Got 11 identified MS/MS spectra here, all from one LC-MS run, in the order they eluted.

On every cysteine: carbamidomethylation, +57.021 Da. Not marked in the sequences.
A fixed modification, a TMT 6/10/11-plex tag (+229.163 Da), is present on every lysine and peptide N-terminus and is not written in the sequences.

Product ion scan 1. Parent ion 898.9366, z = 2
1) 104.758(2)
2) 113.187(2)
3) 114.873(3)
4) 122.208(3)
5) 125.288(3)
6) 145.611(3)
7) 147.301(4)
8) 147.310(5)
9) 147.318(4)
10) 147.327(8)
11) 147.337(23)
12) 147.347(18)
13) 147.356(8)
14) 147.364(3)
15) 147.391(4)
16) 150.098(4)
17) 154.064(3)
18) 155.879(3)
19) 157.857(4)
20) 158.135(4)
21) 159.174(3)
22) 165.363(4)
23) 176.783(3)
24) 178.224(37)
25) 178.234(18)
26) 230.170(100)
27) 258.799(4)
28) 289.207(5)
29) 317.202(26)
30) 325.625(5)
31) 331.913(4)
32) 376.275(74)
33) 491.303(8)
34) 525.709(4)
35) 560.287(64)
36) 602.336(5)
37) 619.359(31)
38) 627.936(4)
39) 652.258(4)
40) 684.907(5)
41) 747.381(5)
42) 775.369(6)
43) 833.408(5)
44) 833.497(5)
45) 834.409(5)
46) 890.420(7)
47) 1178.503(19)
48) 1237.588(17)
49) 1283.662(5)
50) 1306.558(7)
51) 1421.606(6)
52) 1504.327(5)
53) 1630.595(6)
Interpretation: SQDGGTSSNDQDK [secure, 99%]
Calculated monoisotopic mass: 1795.8590 Da
Taxon: Rattus norvegicus
Precursor neutral mass: 1795.859 Da
Order taken from the database: Q2-D3, G4-T6, S7-D10
What each peak is: 230.170 cleaved tag; 289.207 a1+; 317.202 b1+; 376.275 y1+; 491.303 y2+; 560.287 b3+; 602.336 y3-NH3+; 619.359 y3+; 747.381 a6+; 775.369 b6+; 890.420 p-NH3++; 1178.503 b10+; 1237.588 y10+; 1306.558 b11+; 1421.606 b12+

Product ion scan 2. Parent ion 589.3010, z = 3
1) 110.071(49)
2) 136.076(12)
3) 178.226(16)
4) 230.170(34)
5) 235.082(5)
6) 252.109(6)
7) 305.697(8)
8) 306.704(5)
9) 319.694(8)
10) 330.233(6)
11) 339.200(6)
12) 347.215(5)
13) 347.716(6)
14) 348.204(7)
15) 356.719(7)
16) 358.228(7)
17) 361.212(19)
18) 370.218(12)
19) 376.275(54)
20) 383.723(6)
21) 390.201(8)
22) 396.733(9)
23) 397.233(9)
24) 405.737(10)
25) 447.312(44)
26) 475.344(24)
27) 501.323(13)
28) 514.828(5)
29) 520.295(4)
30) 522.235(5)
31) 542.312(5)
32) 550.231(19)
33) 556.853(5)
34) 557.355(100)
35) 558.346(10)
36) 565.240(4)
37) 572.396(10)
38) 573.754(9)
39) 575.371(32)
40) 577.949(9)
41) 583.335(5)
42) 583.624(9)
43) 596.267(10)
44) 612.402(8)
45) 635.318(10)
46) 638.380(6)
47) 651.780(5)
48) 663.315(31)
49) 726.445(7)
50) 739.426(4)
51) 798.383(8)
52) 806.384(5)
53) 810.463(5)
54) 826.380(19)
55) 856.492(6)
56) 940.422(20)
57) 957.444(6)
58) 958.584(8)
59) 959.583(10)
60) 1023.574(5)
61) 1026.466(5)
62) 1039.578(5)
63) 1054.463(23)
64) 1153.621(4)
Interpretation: CCLYNNHQAK [secure, 99%]
Calculated monoisotopic mass: 1764.8805 Da
Taxon: Rattus norvegicus
Precursor neutral mass: 1764.881 Da
Order taken from the database: none
What each peak is: 110.071 immonium H; 136.076 immonium Y; 230.170 cleaved tag; 252.109 internal-NH; 348.204 y4-NH3++; 356.719 y4++; 376.275 y1+; 390.201 b1+; 447.312 y2+; 522.235 a2+; 550.231 b2+; 558.346 y3-NH3+; 575.371 y3+; 583.624 p-NH3+++; 596.267 b7++; 635.318 a3+; 651.780 b8-NH3++; 663.315 b3+; 798.383 a4+; 826.380 b4+; 940.422 b5+; 1026.466 a6+; 1054.463 b6+
Probable second peptide in the scan: LASHTAVENHVK [z=3] - 475.344 y2+; 501.323 b3+; 612.402 y3+; 638.380 b4+; 726.445 y4+; 739.426 b5+; 810.463 b6+

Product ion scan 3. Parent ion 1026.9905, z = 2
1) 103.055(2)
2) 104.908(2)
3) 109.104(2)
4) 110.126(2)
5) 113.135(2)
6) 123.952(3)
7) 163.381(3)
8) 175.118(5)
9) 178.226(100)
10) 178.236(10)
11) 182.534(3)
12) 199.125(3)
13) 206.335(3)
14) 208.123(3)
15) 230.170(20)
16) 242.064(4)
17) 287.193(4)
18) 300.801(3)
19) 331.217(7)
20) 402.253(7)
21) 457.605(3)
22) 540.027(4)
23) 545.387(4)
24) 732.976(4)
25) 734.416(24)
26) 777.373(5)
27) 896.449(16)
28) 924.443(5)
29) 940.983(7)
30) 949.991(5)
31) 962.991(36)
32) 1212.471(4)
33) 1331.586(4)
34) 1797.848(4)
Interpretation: TACTNFM[Oxidation]M[Oxidation]TPYVVTR [probable, 90%]
Calculated monoisotopic mass: 2051.9681 Da
Taxon: Rattus norvegicus
Precursor neutral mass: 2051.966 Da
Order taken from the database: C3-N5, M7-T9, P10-T14
What each peak is: 175.118 y1+; 230.170 cleaved tag; 331.217 b1+; 402.253 b2+; 734.416 y6+; 777.373 b5+; 896.449 a6+; 924.443 b6+

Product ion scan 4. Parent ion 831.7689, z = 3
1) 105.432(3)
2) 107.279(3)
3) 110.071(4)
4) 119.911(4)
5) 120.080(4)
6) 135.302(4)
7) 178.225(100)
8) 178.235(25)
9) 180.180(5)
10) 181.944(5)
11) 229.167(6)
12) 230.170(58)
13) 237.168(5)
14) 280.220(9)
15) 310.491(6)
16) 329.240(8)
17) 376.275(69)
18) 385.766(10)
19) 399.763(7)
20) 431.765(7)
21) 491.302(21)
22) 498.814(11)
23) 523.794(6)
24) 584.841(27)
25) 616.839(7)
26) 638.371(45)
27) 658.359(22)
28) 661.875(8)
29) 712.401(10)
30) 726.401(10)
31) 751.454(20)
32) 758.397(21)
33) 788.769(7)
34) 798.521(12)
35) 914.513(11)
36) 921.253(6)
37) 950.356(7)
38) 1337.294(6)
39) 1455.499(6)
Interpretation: KM[Oxidation]GAPESGM[Oxidation]AEYLFDK [probable, 90%]
Calculated monoisotopic mass: 2492.2900 Da
Precursor neutral mass: 2492.285 Da
Order taken from the database: K1-A4, P5-G8, M9-E11
What each peak is: 120.080 immonium F; 230.170 cleaved tag; 376.275 y1+; 431.765 b4++; 491.302 y2+; 616.839 b8++; 638.371 y3+; 751.454 y4+; 798.521 b4-CH4SO+; 914.513 y5+

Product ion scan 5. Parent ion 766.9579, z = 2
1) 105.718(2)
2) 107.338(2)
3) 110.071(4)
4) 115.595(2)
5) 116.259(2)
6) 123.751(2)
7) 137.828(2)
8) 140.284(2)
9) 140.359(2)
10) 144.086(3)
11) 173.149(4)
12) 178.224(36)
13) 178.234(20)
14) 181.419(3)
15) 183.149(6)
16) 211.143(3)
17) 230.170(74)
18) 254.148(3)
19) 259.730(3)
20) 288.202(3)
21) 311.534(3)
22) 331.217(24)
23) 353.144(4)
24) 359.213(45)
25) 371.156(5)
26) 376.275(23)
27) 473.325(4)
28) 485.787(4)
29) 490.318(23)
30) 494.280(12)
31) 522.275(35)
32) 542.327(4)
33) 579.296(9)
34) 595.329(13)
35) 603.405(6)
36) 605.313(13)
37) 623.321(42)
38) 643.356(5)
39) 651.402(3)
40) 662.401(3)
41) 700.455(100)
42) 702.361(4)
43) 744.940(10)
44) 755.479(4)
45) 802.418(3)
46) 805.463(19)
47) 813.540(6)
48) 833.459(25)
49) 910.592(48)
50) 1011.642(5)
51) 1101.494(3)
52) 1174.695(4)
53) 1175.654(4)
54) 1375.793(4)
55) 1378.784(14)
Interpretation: EYTPLPLNK [secure, 99%]
Calculated monoisotopic mass: 1531.9016 Da
Taxon: Rattus norvegicus
Precursor neutral mass: 1531.901 Da
Order taken from the database: none
What each peak is: 183.149 internal-PL-CO; 211.143 internal-PL; 230.170 cleaved tag; 331.217 a1+; 359.213 b1+; 376.275 y1+; 490.318 y2+; 494.280 a2+; 522.275 b2+; 595.329 a3+; 603.405 y3+; 605.313 b3-H2O+; 623.321 b3+; 700.455 y4+; 702.361 b4-H2O+; 805.463 a5+; 813.540 y5+; 833.459 b5+; 910.592 y6+; 1011.642 y7+; 1174.695 y8+

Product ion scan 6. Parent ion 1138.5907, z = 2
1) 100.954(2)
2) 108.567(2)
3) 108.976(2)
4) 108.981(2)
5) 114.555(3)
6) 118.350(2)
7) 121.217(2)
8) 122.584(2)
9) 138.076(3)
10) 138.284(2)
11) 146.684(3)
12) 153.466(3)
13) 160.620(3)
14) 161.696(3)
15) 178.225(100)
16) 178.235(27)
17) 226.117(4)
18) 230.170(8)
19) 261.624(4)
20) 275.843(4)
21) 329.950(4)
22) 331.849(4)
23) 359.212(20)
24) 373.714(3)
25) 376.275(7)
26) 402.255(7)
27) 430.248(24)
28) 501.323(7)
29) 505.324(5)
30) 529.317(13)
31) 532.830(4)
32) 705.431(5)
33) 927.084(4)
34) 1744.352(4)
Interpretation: EAVPQEEGEEMISLEK [probable, 90%]
Calculated monoisotopic mass: 2275.1659 Da
Taxon: Rattus norvegicus
Precursor neutral mass: 2275.167 Da
Order taken from the database: P4-I12, S13-E15
What each peak is: 230.170 cleaved tag; 359.212 b1+; 376.275 y1+; 402.255 a2+; 430.248 b2+; 501.323 a3+; 529.317 b3+; 705.431 y4+

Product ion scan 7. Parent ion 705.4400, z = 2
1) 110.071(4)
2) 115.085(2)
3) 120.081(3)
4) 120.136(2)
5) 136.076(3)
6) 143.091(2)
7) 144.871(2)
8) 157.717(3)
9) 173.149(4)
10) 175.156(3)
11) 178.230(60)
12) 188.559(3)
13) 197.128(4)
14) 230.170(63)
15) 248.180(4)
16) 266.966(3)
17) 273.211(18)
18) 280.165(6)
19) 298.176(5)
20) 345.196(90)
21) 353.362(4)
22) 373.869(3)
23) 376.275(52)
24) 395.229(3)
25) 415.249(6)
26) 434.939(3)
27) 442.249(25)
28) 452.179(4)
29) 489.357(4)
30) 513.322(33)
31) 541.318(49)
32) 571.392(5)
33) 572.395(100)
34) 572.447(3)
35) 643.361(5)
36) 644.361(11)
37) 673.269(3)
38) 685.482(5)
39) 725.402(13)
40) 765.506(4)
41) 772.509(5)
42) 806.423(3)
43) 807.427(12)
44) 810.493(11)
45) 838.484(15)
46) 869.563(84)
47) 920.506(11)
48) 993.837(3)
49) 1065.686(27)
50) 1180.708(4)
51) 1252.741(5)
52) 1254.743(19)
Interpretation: DPVPSLPVK [secure, 99%]
Calculated monoisotopic mass: 1408.8695 Da
Precursor neutral mass: 1408.865 Da
Order taken from the database: P7-V8
What each peak is: 197.128 internal-PV; 230.170 cleaved tag; 280.165 internal-PSL-H2O; 298.176 internal-PSL; 345.196 b1+; 376.275 y1+; 395.229 internal-PSLP; 442.249 b2+; 513.322 a3+; 541.318 b3+; 572.395 y3+; 685.482 y4+; 725.402 b5+; 772.509 y5+; 810.493 a6+; 838.484 b6+; 869.563 y6+; 1065.686 y8+

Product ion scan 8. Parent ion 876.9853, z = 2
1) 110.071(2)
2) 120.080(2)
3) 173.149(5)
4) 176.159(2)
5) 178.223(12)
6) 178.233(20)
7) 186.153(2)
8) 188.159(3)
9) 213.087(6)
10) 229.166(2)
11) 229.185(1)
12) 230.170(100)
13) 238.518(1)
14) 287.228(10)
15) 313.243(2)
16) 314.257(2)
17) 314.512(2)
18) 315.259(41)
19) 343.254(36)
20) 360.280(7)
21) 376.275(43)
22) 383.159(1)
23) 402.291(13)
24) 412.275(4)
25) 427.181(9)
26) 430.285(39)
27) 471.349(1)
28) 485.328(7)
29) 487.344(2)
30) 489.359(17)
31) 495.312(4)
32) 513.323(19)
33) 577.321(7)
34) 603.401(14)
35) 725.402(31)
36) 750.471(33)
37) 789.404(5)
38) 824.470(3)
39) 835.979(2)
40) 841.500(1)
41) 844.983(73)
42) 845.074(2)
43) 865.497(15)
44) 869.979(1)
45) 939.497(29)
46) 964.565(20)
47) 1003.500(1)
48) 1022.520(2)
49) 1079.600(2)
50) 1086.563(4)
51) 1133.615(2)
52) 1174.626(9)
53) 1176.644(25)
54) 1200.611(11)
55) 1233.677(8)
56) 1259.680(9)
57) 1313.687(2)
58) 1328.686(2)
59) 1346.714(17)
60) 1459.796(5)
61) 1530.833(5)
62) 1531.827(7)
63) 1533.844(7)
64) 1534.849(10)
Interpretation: ISM[Oxidation]PDVDFNLK [secure, 99%]
Calculated monoisotopic mass: 1751.9534 Da
Taxon: Rattus norvegicus
Precursor neutral mass: 1751.956 Da
Order taken from the database: none
What each peak is: 120.080 immonium F; 213.087 internal-PD; 230.170 cleaved tag; 315.259 a1+; 343.254 b1+; 376.275 y1+; 402.291 a2+; 412.275 b2-H2O+; 427.181 internal-PDVD; 430.285 b2+; 471.349 y2-H2O+; 489.359 y2+; 513.323 b3-CH4SO+; 577.321 b3+; 603.401 y3+; 725.402 b5-CH4SO+; 750.471 y4+; 789.404 b5+; 824.470 b6-CH4SO+; 844.983 p-CH4SO++; 865.497 y5+; 939.497 b7-CH4SO+; 964.565 y6+; 1003.500 b7+; 1079.600 y7+; 1086.563 b8-CH4SO+; 1176.644 y8+; 1200.611 b9-CH4SO+; 1259.680 y9-CH4SO+; 1313.687 b10-CH4SO+; 1346.714 y10-CH4SO+

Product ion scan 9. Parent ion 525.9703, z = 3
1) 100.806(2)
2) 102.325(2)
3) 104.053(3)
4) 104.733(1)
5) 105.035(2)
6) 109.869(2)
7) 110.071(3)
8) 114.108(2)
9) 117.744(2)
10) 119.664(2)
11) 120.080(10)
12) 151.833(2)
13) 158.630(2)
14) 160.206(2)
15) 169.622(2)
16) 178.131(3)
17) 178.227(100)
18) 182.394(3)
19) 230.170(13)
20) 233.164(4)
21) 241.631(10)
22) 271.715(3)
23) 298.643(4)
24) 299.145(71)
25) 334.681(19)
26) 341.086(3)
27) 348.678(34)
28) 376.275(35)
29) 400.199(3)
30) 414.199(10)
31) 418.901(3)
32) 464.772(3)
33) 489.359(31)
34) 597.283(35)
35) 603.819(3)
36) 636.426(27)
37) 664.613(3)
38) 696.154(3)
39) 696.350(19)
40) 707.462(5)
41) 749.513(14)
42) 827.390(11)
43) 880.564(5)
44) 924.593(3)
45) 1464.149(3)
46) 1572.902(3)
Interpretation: DHDVMLFLK [secure, 99%]
Calculated monoisotopic mass: 1574.8896 Da
Taxon: Rattus norvegicus
Precursor neutral mass: 1574.889 Da
Order taken from the database: D1-H2
What each peak is: 104.053 immonium M; 110.071 immonium H; 120.080 immonium F; 230.170 cleaved tag; 241.631 b2++; 299.145 b3++; 348.678 b4++; 376.275 y1+; 414.199 b5++; 489.359 y2+; 597.283 b3+; 636.426 y3+; 696.350 b4+; 749.513 y4+; 827.390 b5+

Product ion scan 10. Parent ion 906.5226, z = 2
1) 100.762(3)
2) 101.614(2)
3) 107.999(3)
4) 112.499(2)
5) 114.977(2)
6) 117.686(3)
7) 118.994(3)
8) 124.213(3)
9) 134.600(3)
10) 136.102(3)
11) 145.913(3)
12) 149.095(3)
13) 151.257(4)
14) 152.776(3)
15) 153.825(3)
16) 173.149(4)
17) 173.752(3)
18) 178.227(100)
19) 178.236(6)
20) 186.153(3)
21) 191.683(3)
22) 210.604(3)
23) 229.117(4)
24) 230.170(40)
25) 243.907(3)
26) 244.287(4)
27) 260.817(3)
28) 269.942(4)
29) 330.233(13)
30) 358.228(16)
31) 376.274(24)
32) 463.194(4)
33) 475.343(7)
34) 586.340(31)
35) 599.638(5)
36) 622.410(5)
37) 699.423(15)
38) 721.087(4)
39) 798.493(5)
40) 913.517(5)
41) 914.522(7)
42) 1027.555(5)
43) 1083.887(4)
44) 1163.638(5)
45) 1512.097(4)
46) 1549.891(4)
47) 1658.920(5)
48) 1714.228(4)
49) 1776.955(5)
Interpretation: QIDLVDNYFVK [secure, 99%]
Calculated monoisotopic mass: 1811.0235 Da
Taxon: Rattus norvegicus
Precursor neutral mass: 1811.031 Da
Order taken from the database: I2-D3
What each peak is: 230.170 cleaved tag; 330.233 a1+; 358.228 b1+; 376.274 y1+; 475.343 y2+; 586.340 b3+; 622.410 y3+; 699.423 b4+; 798.493 b5+; 913.517 b6+; 1027.555 b7+

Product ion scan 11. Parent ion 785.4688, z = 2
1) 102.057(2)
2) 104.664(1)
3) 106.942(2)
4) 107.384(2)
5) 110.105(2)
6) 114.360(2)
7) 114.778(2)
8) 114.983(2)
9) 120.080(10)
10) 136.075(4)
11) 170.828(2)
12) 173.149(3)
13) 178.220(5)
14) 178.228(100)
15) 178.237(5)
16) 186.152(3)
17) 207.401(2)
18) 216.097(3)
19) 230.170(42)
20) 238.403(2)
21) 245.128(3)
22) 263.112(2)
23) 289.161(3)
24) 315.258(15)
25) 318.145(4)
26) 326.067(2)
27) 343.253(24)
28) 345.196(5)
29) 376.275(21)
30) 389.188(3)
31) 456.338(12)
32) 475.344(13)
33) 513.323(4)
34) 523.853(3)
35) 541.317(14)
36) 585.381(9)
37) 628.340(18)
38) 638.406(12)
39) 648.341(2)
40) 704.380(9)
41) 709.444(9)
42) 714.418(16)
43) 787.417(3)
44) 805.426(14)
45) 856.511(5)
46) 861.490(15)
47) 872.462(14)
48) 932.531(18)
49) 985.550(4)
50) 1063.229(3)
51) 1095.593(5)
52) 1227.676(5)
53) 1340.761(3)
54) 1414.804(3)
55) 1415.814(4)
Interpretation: IIEEFAYVK [secure, 99%]
Calculated monoisotopic mass: 1568.9220 Da
Taxon: Rattus norvegicus
Precursor neutral mass: 1568.923 Da
Order taken from the database: none
What each peak is: 120.080 immonium F; 136.075 immonium Y; 230.170 cleaved tag; 315.258 a1+; 343.253 b1+; 376.275 y1+; 456.338 b2+; 475.344 y2+; 585.381 b3+; 638.406 y3+; 709.444 y4+; 714.418 b4+; 856.511 y5+; 861.490 b5+; 932.531 b6+; 985.550 y6+; 1095.593 b7+; 1227.676 y8+

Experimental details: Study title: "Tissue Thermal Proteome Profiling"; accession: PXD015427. Taxonomy: Rattus norvegicus. Cleavage enzyme: trypsin. Instrument used: Q Exactive. Fragmentation used: HCD.